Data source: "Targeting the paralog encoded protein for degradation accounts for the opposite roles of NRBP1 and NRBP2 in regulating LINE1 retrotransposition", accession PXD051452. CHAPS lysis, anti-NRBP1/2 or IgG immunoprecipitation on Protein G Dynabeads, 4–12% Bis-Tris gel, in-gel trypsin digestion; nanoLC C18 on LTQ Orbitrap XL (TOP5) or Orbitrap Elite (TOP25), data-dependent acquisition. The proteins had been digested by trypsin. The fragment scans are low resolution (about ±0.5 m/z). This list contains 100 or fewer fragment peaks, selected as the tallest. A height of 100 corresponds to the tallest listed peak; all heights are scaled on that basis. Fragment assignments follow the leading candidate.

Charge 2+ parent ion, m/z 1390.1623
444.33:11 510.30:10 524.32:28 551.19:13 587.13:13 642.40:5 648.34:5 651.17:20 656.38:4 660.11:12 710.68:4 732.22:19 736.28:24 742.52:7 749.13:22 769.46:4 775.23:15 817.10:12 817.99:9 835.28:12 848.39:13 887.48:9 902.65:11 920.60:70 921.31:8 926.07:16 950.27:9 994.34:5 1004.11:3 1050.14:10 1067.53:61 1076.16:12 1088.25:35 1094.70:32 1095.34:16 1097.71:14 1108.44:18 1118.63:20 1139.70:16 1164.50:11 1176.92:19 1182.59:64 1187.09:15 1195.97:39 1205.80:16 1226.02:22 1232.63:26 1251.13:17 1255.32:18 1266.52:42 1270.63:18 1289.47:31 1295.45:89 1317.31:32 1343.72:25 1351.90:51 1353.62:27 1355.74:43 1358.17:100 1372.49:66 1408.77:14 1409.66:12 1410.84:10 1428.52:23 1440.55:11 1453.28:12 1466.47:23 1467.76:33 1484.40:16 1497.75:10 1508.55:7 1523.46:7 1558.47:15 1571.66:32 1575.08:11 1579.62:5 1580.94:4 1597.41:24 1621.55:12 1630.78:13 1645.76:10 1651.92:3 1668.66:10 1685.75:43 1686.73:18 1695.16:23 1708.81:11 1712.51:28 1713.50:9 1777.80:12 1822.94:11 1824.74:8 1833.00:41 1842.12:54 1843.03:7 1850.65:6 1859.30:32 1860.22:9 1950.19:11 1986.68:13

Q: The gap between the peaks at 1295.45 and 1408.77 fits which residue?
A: Observed 113.32, residue mass 113.08, matched to leucine or isoleucine (L/I).

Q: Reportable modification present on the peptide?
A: Yes (oxidation on M17).

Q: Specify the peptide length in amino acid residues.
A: Its length is 24 residues.

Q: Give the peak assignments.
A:
524.32 y4
920.60 y7 +PLW
1067.53 y8 +M(+15.99)
1182.59 y9 +D
1295.45 y10 +L
1408.77 y11 +L
1571.66 y12 +Y
1685.75 y13 +N
1833.00 y14 +F
1088.25 y18 2+
1195.97 y20 2+ +TD
1289.47 y22 2+ +SV
749.13 b8
1094.70 b11 +PTF
1164.50 y9-H2O
587.13 b6-H2O
1353.62 b13-H2O
1466.47 b14-H2O
1579.62 b15-H2O
1409.66 y11 13C
1686.73 y13 13C

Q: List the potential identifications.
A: SDSVTDSGPTFNYLLDM(+15.99)PLWYLTK (0.99)